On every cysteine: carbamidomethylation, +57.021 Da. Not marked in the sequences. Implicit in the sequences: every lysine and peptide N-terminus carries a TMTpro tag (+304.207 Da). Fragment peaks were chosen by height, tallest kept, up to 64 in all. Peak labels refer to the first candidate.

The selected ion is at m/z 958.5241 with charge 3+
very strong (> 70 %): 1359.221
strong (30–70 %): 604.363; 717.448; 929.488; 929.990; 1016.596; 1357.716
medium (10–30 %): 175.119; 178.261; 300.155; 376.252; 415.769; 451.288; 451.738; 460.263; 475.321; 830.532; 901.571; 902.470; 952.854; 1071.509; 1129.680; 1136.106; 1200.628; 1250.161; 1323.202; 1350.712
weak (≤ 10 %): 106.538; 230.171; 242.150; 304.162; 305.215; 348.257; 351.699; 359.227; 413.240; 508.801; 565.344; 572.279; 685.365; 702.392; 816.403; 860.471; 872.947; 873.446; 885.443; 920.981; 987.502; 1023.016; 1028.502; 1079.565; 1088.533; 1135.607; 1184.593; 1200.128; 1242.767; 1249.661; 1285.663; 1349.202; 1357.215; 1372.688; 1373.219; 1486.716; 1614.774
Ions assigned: 175.119 is y1 +R | 304.162 is y2 +E | 460.263 is y3 +R | 702.392 is y5 +IE | 351.699 is y5++ | 902.470 is y7 +AE | 451.738 is y7++ | 1088.533 is y9 +GE | 816.403 is y14++ | 872.947 is y15++ +I | 929.488 is y16++ +I | 1135.607 is y20++ | 1200.128 is y21++ +E | 1249.661 is y22++ +V | 376.252 is b1 +A | 475.321 is b2 +V | 604.363 is b3 +E | 717.448 is b4 +I | 830.532 is b5 +L | 901.571 is b6 +A | 1016.596 is b7 +D | 1129.680 is b8 +I | 1242.767 is b9 +I | 572.279 is y4-NH3 | 685.365 is y5-NH3 | 885.443 is y7-NH3 | 1071.509 is y9-NH3 | 1184.593 is y10-NH3 | 1486.716 is y13-NH3 | 1614.774 is y14-NH3 | 920.981 is y16-NH3++ | 348.257 is a1 | 952.854 is p-NH3+++ | 242.150 is int(IQ) | 300.155 is int(LAD) | 413.240 is int(ILAD) | 305.215 is intact tag | 873.446 is y15++ isotope | 929.990 is y16++ isotope | 1200.628 is y21++ isotope
Call: AVEILADIIQNSTLGEAEIERER (prob. 0.99)
Calculated monoisotopic mass: 2872.5467 Da
Precursor error: +1.3 ppm
Share of listed intensity explained: 62%
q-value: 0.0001
Protein: Mitochondrial-processing peptidase subunit beta (Pmpcb, Q9CXT8)
Neutral mass: 2872.550 Da

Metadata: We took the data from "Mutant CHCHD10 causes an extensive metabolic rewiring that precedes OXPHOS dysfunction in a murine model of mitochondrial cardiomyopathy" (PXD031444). The sample comes from Mus musculus. Recorded for this sample: material: heart. The protease here was trypsin. Peptides were fragmented with HCD and the spectra were recorded on Orbitrap Fusion Lumos.